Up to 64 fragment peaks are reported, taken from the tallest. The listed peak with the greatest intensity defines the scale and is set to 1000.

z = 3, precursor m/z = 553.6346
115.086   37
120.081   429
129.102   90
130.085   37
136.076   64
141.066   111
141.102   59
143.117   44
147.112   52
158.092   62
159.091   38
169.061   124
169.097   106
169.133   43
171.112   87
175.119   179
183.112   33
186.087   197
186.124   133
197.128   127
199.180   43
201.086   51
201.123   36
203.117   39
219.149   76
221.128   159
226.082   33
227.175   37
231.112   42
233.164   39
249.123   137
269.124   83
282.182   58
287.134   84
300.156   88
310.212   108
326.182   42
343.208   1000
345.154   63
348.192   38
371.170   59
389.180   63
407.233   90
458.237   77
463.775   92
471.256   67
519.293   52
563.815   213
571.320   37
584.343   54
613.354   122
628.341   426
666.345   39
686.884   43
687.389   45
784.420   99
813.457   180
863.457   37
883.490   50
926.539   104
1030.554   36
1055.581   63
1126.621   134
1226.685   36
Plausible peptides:
1) ANTFVAELK(+57.02)GLDPAR (prob. 0.90)
Chemical formula: C73H119N21O23
Cleavages seen: 12 of 14
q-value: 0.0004
From protein: Malate dehydrogenase, mitochondrial (Mdh2, P08249)
Location: 177-191
Marked peaks: 120.081 Imm-F; 141.102 internal PA-CO; 143.117 internal VA-CO; 158.092 a2+; 169.061 b2-NH3+; 169.097 internal PA; 171.112 internal VA; 175.119 y1+; 186.087 b2+; 201.086 internal AE; 221.128 internal TF-CO; 231.112 internal TF-H2O; 249.123 internal TF; 269.124 b3-H2O+; 287.134 b3+; 300.156 internal VAE; 326.182 y3-NH3+; 343.208 y3+; 348.192 internal TFV; 407.233 y7++; 458.237 y4+; 463.775 y8++; 471.256 internal K(+57.02)GLD; 519.293 y9-H2O++; 563.815 y10++; 571.320 y5+; 613.354 y11++; 628.341 y6+; 686.884 y12++; 687.389 y12++ isotope; 813.457 y7+; 926.539 y8+; 1055.581 y9+; 1126.621 y10+

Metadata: Organism(s): Mus musculus. Enzyme: trypsin. MS/MS on Q Exactive Plus, fragmentation by HCD.